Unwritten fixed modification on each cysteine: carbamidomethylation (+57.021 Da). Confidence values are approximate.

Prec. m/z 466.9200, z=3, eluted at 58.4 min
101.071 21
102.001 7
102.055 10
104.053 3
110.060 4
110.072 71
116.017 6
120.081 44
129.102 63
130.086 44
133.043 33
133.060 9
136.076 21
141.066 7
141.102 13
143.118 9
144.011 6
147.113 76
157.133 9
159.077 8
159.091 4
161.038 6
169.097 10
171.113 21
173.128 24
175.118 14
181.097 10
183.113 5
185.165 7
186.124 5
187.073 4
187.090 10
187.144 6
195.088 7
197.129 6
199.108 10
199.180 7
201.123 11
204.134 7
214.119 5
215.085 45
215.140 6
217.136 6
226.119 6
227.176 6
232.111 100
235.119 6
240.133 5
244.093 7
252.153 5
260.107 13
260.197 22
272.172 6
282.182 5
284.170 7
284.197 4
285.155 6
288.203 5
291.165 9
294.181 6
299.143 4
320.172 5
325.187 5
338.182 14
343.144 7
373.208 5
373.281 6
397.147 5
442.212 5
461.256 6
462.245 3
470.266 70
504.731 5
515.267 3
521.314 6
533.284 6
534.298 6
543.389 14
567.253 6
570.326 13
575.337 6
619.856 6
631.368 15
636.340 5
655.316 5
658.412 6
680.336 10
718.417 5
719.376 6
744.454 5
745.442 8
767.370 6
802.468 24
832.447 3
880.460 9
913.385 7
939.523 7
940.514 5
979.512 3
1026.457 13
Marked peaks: 147.113 = y1 +K | 260.197 = y2 +I | 373.281 = y3 +L | 187.144 = y3++ | 543.389 = y5 +GL | 658.412 = y6 +N[Deamidated] | 745.442 = y7 +S | 802.468 = y8 +G | 939.523 = y9 +H | 470.266 = y9++ | 570.326 = y11++ +TV | 619.856 = y12++ +V | 260.107 = b2 +CV | 299.143 = b5++ +TVH | 913.385 = b9 | 1026.457 = b10 +L | 129.102 = y1-H2O | 130.086 = y1-NH3 | 461.256 = y9-H2O++ | 343.144 = b3-H2O | 442.212 = b4-H2O | 504.731 = b10-H2O++ | 133.043 = a1 | 232.111 = a2 | 143.118 = int. GL-CO | 171.113 = int. GL | 173.128 = int. VT-CO | 183.113 = int. VT-H2O | 195.088 = int. HG | 199.180 = int. LL-CO | 201.123 = int. VT | 227.176 = int. LL | 284.197 = int. GLL | 320.172 = int. TVH-H2O | 338.182 = int. TVH | 397.147 = int. HGSN[Deamidated] | 110.072 = imm(H)
Peptide call: CVTVHGSN[Deamidated]GLLIK
Match probability: 0.99
Mods: deamidation on N8
Chemical formula: C60H103N17O19S
Error: +3.2 ppm
Cleavages seen: 11 of 12
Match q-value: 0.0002
Protein: Cell migration-inducing and hyaluronan-binding protein (CEMIP, Q8WUJ3)
Position in protein: 589-601

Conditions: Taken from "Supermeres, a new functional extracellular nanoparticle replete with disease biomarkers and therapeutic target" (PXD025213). This one is from Homo sapiens. Proteins were subjected to digestion with trypsin. Fragmentation: HCD; instrument: Q Exactive Plus.